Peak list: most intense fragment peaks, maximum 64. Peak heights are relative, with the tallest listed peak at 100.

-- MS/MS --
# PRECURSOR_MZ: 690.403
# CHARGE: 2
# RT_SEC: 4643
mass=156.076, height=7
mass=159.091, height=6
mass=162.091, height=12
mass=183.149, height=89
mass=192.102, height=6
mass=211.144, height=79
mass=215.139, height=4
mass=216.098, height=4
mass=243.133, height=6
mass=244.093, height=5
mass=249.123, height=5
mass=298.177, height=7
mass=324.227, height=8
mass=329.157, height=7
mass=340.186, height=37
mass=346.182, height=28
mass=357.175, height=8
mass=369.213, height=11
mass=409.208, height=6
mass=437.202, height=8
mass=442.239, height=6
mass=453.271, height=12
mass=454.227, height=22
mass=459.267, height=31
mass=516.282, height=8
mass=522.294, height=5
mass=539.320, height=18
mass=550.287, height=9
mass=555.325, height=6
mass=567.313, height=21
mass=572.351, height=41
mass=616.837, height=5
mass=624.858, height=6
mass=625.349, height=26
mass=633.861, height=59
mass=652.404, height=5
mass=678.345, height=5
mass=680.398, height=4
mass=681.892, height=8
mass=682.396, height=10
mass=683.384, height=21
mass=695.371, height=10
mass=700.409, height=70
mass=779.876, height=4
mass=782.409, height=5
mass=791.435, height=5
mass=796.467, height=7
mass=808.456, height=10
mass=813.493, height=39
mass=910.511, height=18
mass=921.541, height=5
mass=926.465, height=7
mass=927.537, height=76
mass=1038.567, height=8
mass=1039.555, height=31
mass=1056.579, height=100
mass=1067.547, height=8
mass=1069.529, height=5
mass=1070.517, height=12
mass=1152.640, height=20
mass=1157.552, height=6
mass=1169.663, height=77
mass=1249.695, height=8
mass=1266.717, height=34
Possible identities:
- IPLENLQIIRGN (high)
PTMs: none; Calculated monoisotopic mass: 1378.7932 Da; Backbone bonds with an ion: 9 of 11; Source protein: Epidermal growth factor receptor (EGFR, P00533); Position in protein: 99-110; Stretches of unproven order: R10-N12
Ion assignments: 183.149: a2 | 211.144: b2 | 215.139: int. LE-CO | 216.098: int. EN-CO | 243.133: int. LE | 244.093: int. EN | 324.227: b3 | 329.157: y3-NH3 | 340.186: int. PLE | 346.182: y3 | 357.175: int. LEN | 442.239: y4-NH3 | 453.271: b4 | 454.227: int. PLEN | 459.267: y4 | 539.320: a5 | 550.287: b5-NH3 | 555.325: y5-NH3 | 567.313: b5 | 572.351: y5 | 624.858: y11-H2O^2+ | 625.349: y11-NH3^2+ | 633.861: y11^2+ | 652.404: a6 | 680.398: b6 | 681.892: precursor-NH3^2+ | 682.396: precursor-NH3^2+ isotope | 683.384: y6-NH3 | 695.371: int. PLENLQ | 700.409: y6 | 791.435: b7-NH3 | 796.467: y7-NH3 | 808.456: b7 | 813.493: y7 | 910.511: y8-NH3 | 921.541: b8 | 927.537: y8 | 1038.567: y9-H2O | 1039.555: y9-NH3 | 1056.579: y9 | 1152.640: y10-NH3 | 1169.663: y10 | 1249.695: y11-NH3 | 1266.717: y11

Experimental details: Organism(s): Homo sapiens. Experimental condition: material: cells; genotype: wild type EGFR; extract: EGFR immunoprecipitate; method: AP-MS, Q Exactive. Fragmentation by HCD.